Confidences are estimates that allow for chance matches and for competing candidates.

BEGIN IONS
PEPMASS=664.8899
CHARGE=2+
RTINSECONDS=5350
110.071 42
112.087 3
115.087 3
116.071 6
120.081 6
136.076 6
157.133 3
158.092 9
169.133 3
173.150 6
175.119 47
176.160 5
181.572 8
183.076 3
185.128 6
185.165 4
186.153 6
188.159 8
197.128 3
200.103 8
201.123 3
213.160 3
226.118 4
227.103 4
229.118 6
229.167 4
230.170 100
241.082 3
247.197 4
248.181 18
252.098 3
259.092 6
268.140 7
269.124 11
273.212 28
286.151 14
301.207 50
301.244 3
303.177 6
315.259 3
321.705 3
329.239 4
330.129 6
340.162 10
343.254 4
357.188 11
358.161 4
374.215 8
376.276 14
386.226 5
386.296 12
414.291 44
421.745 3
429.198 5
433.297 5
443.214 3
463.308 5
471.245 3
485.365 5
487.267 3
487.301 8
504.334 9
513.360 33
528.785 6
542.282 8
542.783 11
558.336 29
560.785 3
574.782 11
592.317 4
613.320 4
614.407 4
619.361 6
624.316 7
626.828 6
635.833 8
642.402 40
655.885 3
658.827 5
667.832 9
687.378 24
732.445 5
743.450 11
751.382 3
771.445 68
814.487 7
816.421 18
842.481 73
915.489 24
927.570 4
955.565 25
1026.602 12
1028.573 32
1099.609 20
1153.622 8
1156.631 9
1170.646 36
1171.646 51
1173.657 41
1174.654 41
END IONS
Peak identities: [(175.12, "y1 +R"), (303.18, "y2 +Q"), (374.22, "y3 +A"), (487.30, "y4 +L"), (558.34, "y5 +A"), (687.38, "y6 +E"), (816.42, "y7 +E"), (915.49, "y8 +V"), (1028.57, "y9 +L"), (301.21, "b1 +[TMT6plex]-A"), (414.29, "b2 +L"), (513.36, "b3 +V"), (642.40, "b4 +E"), (771.45, "b5 +E"), (842.48, "b6 +A"), (955.57, "b7 +L"), (1026.60, "b8 +A"), (158.09, "y1-NH3"), (286.15, "y2-NH3"), (357.19, "y3-NH3"), (273.21, "a1"), (386.30, "a2"), (485.37, "a3"), (614.41, "a4"), (743.45, "a5"), (814.49, "a6"), (927.57, "a7"), (655.89, "p-H2O^2+"), (157.13, "internal-AL-CO"), (185.13, "internal-AL"), (185.17, "internal-LV-CO"), (200.10, "internal-AQ"), (201.12, "internal-VE-CO"), (213.16, "internal-LV"), (229.12, "internal-VE"), (241.08, "internal-EE-H2O"), (259.09, "internal-EE"), (330.13, "internal-EEA"), (358.16, "internal-VEE"), (429.20, "internal-VEEA"), (443.21, "internal-EEAL"), (471.25, "internal-LVEE"), (112.09, "immonium R-NH3"), (230.17, "intact tag")]
Top candidate: [TMT6plex]-ALVEEALAQR
Match probability: 0.99
Formula: C55[13C]4H102N15[15N]O18; Calculated mass: 1327.7663 Da; Precursor mass error: -0.8 ppm; Intensity explained: 61%; From protein: MYG1 exonuclease (Myg1, Q9JK81); Position in protein: 243-252; Measured neutral mass: 1327.765 Da

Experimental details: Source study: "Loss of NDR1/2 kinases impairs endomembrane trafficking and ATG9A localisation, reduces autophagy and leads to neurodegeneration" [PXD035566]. Origin (species): Mus musculus. Proteolysis was carried out with trypsin. Instrument: Orbitrap Eclipse; fragmentation: HCD.